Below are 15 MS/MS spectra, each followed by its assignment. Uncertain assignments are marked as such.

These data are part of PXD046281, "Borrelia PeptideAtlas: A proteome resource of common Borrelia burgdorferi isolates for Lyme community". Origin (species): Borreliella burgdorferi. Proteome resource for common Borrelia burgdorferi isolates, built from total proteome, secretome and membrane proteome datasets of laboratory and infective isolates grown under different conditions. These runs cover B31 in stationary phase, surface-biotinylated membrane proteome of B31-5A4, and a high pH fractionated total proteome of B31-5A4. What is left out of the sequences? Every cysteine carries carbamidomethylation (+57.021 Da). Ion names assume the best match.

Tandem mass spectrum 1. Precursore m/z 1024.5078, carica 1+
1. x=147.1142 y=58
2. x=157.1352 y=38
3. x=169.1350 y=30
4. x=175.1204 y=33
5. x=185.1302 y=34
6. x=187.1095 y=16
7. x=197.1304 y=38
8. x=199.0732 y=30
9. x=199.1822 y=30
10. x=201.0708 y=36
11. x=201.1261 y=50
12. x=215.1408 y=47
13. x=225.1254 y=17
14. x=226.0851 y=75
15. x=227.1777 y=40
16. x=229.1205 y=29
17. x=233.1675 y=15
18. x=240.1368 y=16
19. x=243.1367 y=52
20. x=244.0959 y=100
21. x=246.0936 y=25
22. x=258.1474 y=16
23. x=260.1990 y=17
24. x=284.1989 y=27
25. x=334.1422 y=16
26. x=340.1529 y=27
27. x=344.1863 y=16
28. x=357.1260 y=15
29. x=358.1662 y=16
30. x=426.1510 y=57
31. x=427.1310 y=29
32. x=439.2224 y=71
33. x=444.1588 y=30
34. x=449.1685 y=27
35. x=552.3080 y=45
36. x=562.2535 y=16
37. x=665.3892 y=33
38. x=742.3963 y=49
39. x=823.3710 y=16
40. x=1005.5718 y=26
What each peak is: no assignments
Top hit: unknown

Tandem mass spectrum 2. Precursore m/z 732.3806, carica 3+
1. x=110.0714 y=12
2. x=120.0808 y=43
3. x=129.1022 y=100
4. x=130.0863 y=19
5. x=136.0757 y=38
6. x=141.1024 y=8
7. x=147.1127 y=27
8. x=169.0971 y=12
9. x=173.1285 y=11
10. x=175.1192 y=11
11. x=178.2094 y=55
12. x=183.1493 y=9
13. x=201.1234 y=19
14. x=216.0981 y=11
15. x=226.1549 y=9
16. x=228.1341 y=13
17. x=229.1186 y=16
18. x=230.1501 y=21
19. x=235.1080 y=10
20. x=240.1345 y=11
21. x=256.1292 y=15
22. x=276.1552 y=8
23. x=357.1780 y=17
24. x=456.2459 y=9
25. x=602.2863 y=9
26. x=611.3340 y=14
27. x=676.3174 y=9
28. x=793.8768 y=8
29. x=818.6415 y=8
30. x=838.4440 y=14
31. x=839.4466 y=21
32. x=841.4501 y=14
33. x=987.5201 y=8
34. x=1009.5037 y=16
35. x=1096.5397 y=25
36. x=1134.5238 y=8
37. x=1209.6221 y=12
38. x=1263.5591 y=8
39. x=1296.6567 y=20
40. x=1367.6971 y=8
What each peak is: no assignments
Top hit: no confident match

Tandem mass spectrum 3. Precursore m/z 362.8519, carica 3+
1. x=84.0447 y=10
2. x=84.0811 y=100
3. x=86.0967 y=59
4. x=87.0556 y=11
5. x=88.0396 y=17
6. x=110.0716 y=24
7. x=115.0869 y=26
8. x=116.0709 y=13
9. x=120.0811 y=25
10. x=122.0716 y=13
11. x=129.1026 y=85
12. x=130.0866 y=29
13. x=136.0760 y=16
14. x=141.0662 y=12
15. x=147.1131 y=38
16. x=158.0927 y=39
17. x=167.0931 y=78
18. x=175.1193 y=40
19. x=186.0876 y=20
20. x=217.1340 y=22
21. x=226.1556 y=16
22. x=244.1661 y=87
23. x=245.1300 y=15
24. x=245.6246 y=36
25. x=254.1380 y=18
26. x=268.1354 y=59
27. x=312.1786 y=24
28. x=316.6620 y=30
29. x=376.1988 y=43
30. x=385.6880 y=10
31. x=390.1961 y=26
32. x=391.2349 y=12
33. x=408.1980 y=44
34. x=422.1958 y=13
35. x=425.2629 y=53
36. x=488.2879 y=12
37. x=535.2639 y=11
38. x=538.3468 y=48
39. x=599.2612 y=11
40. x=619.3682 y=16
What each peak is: no assignments
Top hit: unknown

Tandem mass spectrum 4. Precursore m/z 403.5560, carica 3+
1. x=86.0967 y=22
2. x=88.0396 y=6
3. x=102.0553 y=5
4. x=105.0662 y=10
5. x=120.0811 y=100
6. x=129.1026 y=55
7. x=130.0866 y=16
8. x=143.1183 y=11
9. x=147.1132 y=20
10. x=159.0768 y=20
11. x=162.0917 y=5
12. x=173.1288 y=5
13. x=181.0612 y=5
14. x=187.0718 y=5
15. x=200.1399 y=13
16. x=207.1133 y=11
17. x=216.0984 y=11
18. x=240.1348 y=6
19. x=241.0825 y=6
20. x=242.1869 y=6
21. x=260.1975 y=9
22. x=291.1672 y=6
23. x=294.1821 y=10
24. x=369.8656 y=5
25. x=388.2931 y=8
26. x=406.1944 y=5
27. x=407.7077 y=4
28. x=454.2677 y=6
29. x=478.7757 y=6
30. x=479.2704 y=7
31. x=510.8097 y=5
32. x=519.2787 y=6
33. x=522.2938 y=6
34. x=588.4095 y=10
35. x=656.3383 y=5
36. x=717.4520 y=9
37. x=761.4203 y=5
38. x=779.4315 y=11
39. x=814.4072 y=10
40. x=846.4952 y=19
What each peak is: no assignments
Top hit: not identified

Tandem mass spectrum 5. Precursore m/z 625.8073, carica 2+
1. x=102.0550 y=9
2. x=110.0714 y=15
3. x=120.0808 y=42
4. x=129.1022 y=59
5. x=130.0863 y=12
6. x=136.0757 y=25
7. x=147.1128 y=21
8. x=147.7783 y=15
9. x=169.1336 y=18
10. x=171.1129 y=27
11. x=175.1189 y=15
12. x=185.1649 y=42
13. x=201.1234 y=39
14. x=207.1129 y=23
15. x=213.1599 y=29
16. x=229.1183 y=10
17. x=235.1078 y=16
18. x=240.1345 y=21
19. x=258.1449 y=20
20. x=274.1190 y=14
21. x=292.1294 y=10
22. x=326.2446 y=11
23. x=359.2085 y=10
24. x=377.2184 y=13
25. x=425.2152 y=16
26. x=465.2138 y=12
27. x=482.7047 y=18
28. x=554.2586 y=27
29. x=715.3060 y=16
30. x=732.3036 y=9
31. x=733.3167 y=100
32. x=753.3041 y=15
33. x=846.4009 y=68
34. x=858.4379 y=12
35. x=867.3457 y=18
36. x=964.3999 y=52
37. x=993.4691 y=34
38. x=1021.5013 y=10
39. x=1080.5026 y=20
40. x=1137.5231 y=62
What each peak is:
  102.0550 immonium E
  120.0808 immonium F
  129.1022 y1-H2O
  130.0863 y1-NH3
  136.0757 immonium Y
  147.1128 y1
  171.1129 b1
  240.1345 b2-H2O
  258.1449 b2
  377.2184 a3
  846.4009 y6
  993.4691 y7
  1080.5026 y8
Top hit: [Acetyl]-KSFELY[Phospho]ITK
Match probability: 0.95

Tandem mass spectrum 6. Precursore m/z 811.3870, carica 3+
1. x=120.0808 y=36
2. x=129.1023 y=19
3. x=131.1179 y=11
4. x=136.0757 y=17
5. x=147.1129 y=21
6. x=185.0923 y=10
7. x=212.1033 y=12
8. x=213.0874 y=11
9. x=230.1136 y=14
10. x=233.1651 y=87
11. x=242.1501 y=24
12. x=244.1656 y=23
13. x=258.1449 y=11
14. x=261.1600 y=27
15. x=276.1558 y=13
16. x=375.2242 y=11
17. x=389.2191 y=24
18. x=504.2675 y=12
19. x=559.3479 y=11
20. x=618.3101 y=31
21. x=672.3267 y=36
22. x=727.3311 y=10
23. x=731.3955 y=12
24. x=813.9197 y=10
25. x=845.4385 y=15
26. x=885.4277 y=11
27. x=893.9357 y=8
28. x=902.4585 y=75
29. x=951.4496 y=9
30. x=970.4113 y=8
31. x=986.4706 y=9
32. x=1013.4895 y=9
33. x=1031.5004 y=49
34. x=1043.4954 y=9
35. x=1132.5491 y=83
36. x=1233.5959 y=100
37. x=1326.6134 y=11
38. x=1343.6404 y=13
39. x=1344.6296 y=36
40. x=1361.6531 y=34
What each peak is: no assignments
Top hit: no confident match

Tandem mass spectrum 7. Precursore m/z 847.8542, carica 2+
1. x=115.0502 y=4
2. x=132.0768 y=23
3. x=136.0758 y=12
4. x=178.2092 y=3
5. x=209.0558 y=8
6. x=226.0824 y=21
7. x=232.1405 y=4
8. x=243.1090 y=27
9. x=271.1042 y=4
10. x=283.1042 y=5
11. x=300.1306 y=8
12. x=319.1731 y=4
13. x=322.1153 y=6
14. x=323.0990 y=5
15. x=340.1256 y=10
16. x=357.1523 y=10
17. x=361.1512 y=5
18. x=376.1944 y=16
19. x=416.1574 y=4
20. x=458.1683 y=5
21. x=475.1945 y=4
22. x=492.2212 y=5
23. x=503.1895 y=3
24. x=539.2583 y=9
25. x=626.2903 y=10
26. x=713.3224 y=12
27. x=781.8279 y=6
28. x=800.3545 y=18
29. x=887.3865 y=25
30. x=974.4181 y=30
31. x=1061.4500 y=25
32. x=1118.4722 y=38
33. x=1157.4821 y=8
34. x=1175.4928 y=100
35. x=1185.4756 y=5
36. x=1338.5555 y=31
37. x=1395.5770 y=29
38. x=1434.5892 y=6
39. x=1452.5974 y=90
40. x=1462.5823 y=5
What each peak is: no assignments
Top hit: no confident match

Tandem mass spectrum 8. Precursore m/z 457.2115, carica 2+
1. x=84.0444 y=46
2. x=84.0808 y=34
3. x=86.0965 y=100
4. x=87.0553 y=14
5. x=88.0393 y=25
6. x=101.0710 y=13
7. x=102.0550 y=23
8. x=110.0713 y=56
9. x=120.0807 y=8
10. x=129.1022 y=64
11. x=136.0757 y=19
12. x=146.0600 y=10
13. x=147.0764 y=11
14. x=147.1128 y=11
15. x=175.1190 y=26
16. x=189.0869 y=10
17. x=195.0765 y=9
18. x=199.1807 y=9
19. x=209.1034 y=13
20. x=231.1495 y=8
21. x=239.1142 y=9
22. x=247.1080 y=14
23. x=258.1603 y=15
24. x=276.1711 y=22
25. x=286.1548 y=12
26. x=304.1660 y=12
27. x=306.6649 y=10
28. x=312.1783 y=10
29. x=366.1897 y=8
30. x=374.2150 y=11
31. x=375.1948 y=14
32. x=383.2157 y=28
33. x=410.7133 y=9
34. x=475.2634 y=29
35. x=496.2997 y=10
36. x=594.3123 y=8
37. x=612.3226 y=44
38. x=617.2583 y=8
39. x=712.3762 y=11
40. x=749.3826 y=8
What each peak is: no assignments
Top hit: no peptide assigned

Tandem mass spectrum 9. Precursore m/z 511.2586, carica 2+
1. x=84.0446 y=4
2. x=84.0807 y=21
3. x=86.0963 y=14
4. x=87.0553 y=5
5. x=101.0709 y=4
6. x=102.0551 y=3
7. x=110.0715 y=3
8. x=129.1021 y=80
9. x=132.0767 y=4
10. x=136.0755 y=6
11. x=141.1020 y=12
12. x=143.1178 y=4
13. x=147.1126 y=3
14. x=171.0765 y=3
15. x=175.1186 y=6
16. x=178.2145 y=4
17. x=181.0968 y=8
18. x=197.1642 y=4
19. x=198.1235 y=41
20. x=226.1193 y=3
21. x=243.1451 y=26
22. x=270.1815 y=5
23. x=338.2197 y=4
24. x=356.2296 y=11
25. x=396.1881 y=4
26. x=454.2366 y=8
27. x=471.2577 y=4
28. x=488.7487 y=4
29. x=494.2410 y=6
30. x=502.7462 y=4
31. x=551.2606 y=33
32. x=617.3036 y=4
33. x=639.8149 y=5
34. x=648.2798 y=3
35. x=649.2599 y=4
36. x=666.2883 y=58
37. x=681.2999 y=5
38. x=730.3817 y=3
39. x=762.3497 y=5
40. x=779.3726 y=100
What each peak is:
  84.0807 immonium K-NH3
  86.0963 immonium L/I
  87.0553 a1
  129.1021 y1-H2O
  136.0755 immonium Y
  147.1126 y1
  226.1193 b2-NH3
  243.1451 b2
  338.2197 b3-H2O
  356.2296 b3
  454.2366 y6++
  502.7462 precursor-NH3++
  648.2798 y4-H2O
  649.2599 y4-NH3
  666.2883 y4
  762.3497 y5-NH3
  779.3726 y5
Top hit: NKIYIY[Phospho]K
Match probability: 0.65
Runners-up: NKIY[Phospho]IYK (0.30)
The doubt is over which residue is modified.

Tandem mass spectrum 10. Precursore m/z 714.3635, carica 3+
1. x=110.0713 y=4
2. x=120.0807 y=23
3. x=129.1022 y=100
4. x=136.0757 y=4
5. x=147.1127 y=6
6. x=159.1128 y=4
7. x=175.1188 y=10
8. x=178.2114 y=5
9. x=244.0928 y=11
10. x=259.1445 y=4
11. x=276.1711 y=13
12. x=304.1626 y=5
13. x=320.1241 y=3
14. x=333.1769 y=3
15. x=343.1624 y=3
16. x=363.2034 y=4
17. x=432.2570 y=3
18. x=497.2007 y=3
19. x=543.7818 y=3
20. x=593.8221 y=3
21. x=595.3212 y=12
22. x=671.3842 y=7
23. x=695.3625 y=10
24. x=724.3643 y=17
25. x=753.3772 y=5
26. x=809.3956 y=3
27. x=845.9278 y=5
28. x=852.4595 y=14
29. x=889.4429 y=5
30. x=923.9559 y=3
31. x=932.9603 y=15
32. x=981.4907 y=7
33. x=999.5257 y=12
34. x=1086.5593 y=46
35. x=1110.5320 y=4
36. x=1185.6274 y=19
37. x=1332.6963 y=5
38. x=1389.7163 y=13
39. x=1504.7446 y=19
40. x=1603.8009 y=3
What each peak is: no assignments
Top hit: unidentified

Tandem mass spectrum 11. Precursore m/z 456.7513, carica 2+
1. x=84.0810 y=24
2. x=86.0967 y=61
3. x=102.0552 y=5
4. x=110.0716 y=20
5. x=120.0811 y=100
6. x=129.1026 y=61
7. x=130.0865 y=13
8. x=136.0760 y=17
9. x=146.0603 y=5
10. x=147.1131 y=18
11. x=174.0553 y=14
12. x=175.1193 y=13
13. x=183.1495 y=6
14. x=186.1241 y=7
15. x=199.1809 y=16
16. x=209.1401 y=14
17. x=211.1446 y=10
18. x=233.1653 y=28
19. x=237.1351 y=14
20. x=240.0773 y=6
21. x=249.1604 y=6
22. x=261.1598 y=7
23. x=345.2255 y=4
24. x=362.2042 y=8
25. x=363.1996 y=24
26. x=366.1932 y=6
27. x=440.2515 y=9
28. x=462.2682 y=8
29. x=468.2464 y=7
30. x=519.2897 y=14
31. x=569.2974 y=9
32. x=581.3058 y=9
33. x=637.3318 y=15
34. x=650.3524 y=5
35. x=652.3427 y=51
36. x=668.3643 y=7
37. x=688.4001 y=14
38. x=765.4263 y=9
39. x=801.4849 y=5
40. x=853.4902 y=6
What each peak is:
  84.0810 immonium K-NH3
  86.0967 immonium L/I
  129.1026 y1-H2O
  130.0865 y1-NH3
  147.1131 y1
  261.1598 y2
  362.2042 y3
  652.3427 b5
Top hit: KT[Phospho]KITNK
Match probability: 0.95

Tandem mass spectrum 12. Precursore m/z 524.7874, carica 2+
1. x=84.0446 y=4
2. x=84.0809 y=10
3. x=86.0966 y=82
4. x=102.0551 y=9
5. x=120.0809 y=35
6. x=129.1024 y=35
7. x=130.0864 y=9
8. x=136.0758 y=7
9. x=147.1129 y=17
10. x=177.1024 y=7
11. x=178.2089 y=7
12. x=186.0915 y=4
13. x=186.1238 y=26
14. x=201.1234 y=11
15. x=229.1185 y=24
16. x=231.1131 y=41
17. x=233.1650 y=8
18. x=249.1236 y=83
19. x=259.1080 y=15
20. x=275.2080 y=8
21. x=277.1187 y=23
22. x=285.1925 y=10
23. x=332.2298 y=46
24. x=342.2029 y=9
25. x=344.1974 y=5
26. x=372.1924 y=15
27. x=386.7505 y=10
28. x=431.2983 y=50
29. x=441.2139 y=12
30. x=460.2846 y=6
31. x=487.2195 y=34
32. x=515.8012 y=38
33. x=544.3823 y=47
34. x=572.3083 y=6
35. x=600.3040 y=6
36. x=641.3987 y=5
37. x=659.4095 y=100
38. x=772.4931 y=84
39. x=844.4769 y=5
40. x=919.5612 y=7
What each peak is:
  84.0809 immonium K-NH3
  86.0966 immonium L/I
  120.0809 immonium F
  129.1024 y1-H2O
  130.0864 y1-NH3
  136.0758 immonium Y
  147.1129 y1
  275.2080 y2
  285.1925 int. VGK
  332.2298 y3
  431.2983 y4
  544.3823 y5
Top hit: Y[Phospho]IFLVGKK with an M+1 precursor
Match probability: 0.99

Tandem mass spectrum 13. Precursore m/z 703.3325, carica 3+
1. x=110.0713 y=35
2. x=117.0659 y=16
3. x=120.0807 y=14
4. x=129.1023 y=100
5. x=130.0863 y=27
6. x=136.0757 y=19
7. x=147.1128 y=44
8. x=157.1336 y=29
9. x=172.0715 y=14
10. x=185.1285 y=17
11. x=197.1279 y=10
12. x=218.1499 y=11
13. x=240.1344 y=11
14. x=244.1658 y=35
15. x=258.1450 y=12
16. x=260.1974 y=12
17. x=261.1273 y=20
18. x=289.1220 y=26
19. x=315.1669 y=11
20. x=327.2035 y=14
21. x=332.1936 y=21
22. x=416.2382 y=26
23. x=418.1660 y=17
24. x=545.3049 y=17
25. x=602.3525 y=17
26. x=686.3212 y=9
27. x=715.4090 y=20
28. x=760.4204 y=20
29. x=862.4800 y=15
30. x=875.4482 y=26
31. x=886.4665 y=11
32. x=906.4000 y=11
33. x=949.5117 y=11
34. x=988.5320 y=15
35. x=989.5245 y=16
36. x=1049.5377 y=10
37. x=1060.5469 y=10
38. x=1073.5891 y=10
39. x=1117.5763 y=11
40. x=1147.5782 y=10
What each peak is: no assignments
Top hit: no peptide assigned

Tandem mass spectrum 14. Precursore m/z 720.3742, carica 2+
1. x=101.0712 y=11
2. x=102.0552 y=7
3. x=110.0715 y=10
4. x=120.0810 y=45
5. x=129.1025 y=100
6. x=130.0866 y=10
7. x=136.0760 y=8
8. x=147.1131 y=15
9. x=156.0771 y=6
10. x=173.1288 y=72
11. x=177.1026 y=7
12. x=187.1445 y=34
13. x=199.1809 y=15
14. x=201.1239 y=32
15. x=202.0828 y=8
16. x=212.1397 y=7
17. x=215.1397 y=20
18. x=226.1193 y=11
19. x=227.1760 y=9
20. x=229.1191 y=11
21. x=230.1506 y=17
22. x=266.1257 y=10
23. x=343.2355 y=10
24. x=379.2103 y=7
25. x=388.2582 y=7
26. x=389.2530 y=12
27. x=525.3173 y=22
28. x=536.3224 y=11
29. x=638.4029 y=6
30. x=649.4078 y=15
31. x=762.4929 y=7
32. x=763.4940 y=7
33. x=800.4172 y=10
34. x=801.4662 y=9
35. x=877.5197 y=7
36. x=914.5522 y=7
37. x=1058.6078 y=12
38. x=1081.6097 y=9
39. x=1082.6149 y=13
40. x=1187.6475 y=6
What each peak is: no assignments
Top hit: none found

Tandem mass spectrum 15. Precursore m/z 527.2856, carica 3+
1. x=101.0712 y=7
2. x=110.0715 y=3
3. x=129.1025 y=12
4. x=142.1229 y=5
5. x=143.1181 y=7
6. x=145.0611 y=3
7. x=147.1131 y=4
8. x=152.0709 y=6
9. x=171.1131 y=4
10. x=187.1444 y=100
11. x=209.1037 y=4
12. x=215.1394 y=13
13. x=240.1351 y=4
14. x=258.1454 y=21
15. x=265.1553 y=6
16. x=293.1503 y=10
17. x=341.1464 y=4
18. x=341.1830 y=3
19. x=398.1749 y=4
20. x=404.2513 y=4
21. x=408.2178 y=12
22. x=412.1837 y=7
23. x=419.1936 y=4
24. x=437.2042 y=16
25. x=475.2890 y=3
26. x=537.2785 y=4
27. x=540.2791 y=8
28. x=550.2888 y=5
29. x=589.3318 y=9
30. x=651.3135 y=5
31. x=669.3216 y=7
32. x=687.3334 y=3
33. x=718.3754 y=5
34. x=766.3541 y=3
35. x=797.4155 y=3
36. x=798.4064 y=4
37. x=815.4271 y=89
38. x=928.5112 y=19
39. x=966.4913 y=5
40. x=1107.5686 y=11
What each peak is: no assignments
Top hit: unknown